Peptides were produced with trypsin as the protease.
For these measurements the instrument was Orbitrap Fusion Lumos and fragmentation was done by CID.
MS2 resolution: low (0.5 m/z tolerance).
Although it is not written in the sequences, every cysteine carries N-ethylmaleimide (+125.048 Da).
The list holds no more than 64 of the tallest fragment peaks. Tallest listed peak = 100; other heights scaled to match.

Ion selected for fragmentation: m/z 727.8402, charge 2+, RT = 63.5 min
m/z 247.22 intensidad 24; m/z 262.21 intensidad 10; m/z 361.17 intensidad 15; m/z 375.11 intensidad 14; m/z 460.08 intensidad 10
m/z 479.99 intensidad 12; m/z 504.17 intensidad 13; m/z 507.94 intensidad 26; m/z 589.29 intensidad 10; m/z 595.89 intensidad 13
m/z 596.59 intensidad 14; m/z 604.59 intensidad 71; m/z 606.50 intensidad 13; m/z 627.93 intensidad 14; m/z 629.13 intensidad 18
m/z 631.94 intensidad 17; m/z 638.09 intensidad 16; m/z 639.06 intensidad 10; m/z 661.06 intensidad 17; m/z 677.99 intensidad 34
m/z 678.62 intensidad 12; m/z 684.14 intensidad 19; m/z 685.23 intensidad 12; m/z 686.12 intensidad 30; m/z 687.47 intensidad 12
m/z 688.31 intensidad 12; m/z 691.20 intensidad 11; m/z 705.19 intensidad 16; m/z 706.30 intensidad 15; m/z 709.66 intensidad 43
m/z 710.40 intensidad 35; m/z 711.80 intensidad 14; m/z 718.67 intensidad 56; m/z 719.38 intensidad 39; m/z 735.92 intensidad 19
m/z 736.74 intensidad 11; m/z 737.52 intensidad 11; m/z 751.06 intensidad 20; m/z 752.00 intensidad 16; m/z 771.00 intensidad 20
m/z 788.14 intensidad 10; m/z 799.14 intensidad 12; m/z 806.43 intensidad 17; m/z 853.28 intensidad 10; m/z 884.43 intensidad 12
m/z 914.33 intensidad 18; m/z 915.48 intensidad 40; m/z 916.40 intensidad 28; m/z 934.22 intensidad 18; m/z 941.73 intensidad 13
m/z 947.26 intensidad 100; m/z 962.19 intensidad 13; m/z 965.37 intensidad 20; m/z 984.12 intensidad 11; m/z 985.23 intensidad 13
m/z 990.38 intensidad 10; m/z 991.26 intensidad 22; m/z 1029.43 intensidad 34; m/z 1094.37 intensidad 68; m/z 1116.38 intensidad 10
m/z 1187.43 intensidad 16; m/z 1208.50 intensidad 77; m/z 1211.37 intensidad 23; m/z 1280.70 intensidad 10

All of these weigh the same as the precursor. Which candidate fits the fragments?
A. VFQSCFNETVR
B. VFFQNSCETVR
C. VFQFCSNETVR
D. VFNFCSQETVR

D, which is VFNFCSQETVR.

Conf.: 99%
Assigned peaks: b2 = 247.22, b3 = 361.17, y3 = 375.11, y4 = 504.17, b4 = 507.94, y9++ = 604.59, y10++ = 677.99, parent-H2O++ = 718.67, b7-NH3 = 934.22, y7 = 947.26, y8 = 1094.37, y9 = 1208.50